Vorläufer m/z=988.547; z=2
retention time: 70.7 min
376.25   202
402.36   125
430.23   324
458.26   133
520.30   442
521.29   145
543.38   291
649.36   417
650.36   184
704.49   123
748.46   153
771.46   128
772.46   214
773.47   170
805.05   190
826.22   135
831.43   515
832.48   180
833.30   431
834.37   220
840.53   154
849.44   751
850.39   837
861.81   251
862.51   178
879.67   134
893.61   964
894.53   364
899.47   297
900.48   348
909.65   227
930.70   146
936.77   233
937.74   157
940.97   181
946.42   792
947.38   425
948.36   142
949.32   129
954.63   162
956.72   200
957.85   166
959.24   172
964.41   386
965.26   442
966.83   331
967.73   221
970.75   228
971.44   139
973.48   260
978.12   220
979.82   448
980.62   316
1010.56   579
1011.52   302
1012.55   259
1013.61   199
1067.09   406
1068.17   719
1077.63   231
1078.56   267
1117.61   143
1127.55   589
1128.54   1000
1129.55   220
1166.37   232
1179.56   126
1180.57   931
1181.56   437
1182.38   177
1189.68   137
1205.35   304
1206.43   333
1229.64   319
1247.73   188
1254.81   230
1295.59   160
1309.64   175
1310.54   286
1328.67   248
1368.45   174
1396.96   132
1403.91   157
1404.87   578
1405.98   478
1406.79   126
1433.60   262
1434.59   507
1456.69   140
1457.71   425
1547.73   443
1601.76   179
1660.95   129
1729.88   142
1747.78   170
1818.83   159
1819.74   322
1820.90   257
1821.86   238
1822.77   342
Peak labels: 376.25 = y1 +K[TMT6plex], 520.30 = y3 +GS, 649.36 = y4 +E, 748.46 = y5 +V, 849.44 = y6 +T, 964.41 = y7 +D, 1077.63 = y8 +I, 1433.60 = y10 +C[Nethylmaleimide]Q, 430.23 = b2 +[TMT6plex]-SI, 543.38 = b3 +I, 771.46 = b4 +C[Nethylmaleimide], 899.47 = b5 +Q, 1127.55 = b7 +ID, 1456.69 = b10 +TVE, 1309.64 = b9-H2O, 402.36 = a2, 979.82 = parent-H2O++, 521.29 = y3 isotope, 650.36 = y4 isotope
Suggested sequence: [TMT6plex]-SIIC[Nethylmaleimide]QIDTVEGSK[TMT6plex] (prob. 99%)
Modifications: a TMT 6/10/11-plex tag on the N-terminus, N-ethylmaleimide on C4 and a TMT 6/10/11-plex tag on K13
Elemental formula: C80[13C]8H148N18[15N]2O28S
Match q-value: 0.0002
Protein's organism: Mus musculus
Order not shown by the fragments: S1-I2, G11-S12

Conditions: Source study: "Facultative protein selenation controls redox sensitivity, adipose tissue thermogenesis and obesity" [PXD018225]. The sample material stems from Mus musculus. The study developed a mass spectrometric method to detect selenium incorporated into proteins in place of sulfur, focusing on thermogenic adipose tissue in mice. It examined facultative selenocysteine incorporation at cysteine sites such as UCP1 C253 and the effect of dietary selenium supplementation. The protease used was trypsin. Acquired on LTQ Orbitrap Velos with CID. Fragment masses are of low resolution, good to about 0.5 m/z.